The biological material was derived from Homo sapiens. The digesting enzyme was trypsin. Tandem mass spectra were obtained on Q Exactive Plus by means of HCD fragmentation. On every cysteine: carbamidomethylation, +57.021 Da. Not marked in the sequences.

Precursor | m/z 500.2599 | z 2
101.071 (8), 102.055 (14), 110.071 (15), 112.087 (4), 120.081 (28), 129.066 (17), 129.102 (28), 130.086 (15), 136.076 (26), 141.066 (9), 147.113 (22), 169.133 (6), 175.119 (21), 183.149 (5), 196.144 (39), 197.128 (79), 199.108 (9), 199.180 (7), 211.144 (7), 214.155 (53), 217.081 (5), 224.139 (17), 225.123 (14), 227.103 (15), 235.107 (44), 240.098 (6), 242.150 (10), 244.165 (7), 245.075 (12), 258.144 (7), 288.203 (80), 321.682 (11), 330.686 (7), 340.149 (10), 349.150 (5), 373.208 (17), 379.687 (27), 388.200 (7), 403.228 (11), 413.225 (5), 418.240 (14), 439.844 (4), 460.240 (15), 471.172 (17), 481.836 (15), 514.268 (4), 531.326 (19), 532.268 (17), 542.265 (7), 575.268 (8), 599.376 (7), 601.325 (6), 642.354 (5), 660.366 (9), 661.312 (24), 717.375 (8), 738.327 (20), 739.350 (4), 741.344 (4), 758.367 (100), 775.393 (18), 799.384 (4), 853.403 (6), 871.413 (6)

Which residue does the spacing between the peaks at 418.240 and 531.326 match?
The gap is 113.086, which matches leucine or isoleucine (L/I), residue mass 113.084.

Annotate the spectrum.
  101.07 immonium Q
  102.06 immonium E
  112.09 immonium R-NH3
  129.10 y1-H2O
  130.09 y1-NH3
  147.11 y1
  197.13 a2
  225.12 b2
  321.68 y5-H2O^2
  330.69 y5^2
  340.15 b3
  379.69 y6-NH3^2
  388.20 y6^2
  418.24 y3
  531.33 y4
  642.35 y5-H2O
  660.37 y5
  758.37 y6-NH3
  775.39 y6
  853.40 b7

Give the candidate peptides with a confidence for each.
[Gln->pyro-Glu]-QIDEIRDK
P(correct): 85%
Other candidates: QLPEEDLR - 5%

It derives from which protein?
DNA repair protein RAD50 (RAD50, Q92878), residues 428 to 435.

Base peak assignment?
m/z 758.367 represents y6-NH3, namely the last 6 residues (DEIRDK), charge 1+ after loss of ammonia.